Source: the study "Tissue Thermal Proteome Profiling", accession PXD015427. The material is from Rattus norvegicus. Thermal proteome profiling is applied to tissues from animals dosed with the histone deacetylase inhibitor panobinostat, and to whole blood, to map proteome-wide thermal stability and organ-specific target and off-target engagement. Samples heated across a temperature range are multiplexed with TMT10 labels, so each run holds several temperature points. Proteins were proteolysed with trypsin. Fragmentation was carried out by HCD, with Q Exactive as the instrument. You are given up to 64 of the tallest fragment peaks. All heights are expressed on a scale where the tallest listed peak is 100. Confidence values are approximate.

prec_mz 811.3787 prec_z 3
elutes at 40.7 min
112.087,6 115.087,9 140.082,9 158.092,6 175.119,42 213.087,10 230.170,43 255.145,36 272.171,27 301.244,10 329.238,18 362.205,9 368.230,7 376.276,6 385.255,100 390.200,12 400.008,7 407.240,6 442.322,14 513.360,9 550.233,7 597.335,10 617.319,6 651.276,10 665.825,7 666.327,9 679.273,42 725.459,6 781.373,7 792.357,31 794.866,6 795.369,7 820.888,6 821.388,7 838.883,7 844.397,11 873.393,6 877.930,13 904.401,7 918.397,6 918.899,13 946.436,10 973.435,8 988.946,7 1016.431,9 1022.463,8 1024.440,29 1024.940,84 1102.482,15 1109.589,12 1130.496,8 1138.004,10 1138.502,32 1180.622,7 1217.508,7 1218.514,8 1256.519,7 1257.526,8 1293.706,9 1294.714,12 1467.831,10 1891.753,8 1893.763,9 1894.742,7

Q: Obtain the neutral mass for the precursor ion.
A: Neutral mass = 3 × (m/z − 1.00728) = 2431.114 Da.

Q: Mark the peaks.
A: 385.255 y3, 230.170 intact tag, 175.119 y1, 679.273 b3, 255.145 y2-NH3, 792.357 b4, 1024.440 b15²⁺, 272.171 y2, 1102.482 y9, 390.200 b1, 844.397 y7, 946.436 b6, 651.276 a3, 597.335 y5, 213.087 int(PD), 362.205 a1, 666.327 b9²⁺ isotope, 973.435 y8, 1218.514 y10 isotope, 1217.508 y10, 550.233 b2, 821.388 y14²⁺ isotope, 665.825 b9²⁺, 368.230 y3-NH3, 795.369 b11²⁺ isotope, 112.087 immonium R-NH3, 820.888 y14²⁺, 158.092 y1-NH3, 794.866 b11²⁺, 918.397 b13²⁺

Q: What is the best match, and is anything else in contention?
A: (+229.16)-C(+57.02)C(+57.02)ELPGLRDEESC(+57.02)PDLPR
Probability correct: 99%

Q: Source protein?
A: Collagen alpha-1(XIV) chain (Col14a1, A6HRH1), residues 1430 to 1447; it is shared, with other genes numbering 1.

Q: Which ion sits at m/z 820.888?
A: m/z: 820.888 | Ion: y14²⁺ | Description: the last 14 residues (PGLRDEESCPDLPR), charge 2+